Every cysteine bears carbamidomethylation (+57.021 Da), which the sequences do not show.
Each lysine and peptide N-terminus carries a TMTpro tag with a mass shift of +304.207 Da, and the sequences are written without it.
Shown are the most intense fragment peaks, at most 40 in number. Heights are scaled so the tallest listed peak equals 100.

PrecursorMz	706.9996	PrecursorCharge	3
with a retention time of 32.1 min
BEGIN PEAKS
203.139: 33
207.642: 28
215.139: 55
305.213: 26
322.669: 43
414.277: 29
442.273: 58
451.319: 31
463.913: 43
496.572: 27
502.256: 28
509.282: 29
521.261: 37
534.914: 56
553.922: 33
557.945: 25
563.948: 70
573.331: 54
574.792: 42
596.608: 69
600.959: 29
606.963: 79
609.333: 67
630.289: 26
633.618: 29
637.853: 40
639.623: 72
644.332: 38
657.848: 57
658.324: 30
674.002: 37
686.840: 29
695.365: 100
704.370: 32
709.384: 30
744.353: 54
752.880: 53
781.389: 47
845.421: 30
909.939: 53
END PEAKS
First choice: HSDS[+79.9663]KEDDGQEIA, probability 95%
Mods: phosphorylation on S4
Chemical formula: C72[13C]14H138N19[15N]4O36P
Monoisotopic mass: 2117.9764 Da
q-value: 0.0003
Source protein: CD276 antigen (CD276, Q5ZPR3)
Protein's organism: Homo sapiens
Precursor neutral mass: 2117.977 Da
Order taken from the database: S2-D3, S4-E6, D8-E11, I12-A13
Identified fragments: 695.37 (b7-98^2) | 442.27 (b1) | 573.33 (b5-98^2) | 744.35 (b7^2) | 752.88 (b8-98^2) | 909.94 (b11-98^2) | 781.39 (b9-98^2) | 322.67 (b3^2) | 637.85 (b6-98^2) | 644.33 (b3) | 203.14 (y2) | 845.42 (b10-98^2) | 414.28 (a1) | 686.84 (b6^2) | 305.21 (cleaved tag)

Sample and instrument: organism=Homo sapiens. Recorded for this sample: run type: fraction series; extract: Fe-NTA phosphopeptide enrichment; fraction: 7. The peptides come from proteins digested with trypsin. MS instrument: Orbitrap Ascend | fragmentation: HCD.